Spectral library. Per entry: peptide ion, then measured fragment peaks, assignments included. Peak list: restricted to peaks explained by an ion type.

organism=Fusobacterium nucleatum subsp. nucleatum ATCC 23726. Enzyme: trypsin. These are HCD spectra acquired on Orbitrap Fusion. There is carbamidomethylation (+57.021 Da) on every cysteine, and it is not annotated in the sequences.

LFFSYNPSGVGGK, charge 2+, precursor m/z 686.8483
601.334/100 "y7"
233.165/95 "a2"
261.159/79 "b2"
120.080/75 "immonium F"
965.475/39 "y10"
1112.536/35 "b10"
715.371/35 "y8"
878.444/28 "y9"
136.075/27 "immonium Y"
417.245/16 "y5"
129.102/14 "y1-H2O"
341.180/10 "PSGV internal"
147.113/8 "y1"
360.231/7 "y4"
583.315/7 "y7-H2O"
504.277/6 "y6"
Probability correct: 99%

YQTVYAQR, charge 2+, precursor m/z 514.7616
136.076/100 "immonium Y"
737.396/98 "y6"
537.280/43 "y4"
636.347/24 "y5"
292.130/24 "b2"
848.430/18 "y7-NH3"
175.119/18 "y1"
374.216/13 "y3"
275.104/13 "b2-NH3"
424.228/9 "y7-H2O^2"
375.170/8 "b3-H2O"
286.152/7 "y2-NH3"
865.450/7 "y7"
357.188/6 "y3-NH3"
393.179/5 "b3"
520.254/5 "y4-NH3"
303.178/5 "y2"
173.128/5 "TV-CO internal"
847.437/4 "y7-H2O"
719.381/3 "y6-H2O"
264.135/3 "a2"
201.124/3 "TV internal"
158.092/3 "y1-NH3"
101.071/3 "immonium Q"
200.103/2 "AQ internal"
364.186/2 "TVY internal"
Probability correct: 99%

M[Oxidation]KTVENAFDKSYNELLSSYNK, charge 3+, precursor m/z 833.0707
261.156/100 "y2"
598.280/97 "y5"
212.141/81 "b2-CH4SO"
276.138/79 "b2"
1317.620/71 "y11"
244.129/57 "y2-NH3"
711.365/54 "y6"
377.185/46 "b3"
1111.542/44 "y19^2"
259.109/40 "b2-NH3"
511.249/40 "y4"
1052.498/38 "y18-NH3^2"
1230.599/36 "y10"
953.494/34 "y8"
407.188/33 "y3-NH3"
424.215/29 "y3"
605.296/28 "b5"
360.161/27 "b3-NH3"
Probability correct: 99%

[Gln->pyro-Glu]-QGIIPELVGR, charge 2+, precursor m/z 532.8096
670.389/100 "y6"
335.698/26 "y6^2"
444.294/21 "y4"
573.336/15 "y5"
227.102/11 "PE internal"
254.150/8 "a3"
340.187/8 "IPE internal"
367.234/7 "a4"
331.208/6 "y3"
199.108/6 "PE-CO internal"
232.140/6 "y2"
282.144/4 "b3"
175.118/3 "y1"
653.361/3 "y6-NH3"
439.256/2 "PELV internal"
215.114/2 "y2-NH3"
395.222/2 "b4"
652.373/2 "y6-H2O"
555.329/1 "y5-H2O"
Probability correct: 99%

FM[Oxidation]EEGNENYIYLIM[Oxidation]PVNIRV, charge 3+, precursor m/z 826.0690
697.438/100 "y6"
844.472/41 "y7"
1169.711/38 "y10-CH4SO"
780.479/36 "y7-CH4SO"
893.557/29 "y8-CH4SO"
967.361/28 "b8"
957.558/27 "y8"
1130.421/21 "b9"
1070.651/16 "y9"
1233.709/16 "y10"
1113.392/13 "b9-NH3"
501.323/12 "y4"
1243.483/10 "b10"
274.189/9 "y2"
311.172/7 "PVN internal"
950.332/7 "b8-NH3"
231.113/7 "b2-CH4SO"
724.254/7 "b6"
680.409/7 "y6-NH3"
836.294/7 "b7-NH3"
295.112/6 "b2"
422.739/6 "y7^2"
424.162/6 "b3"
349.224/4 "y6^2"
Probability correct: 99%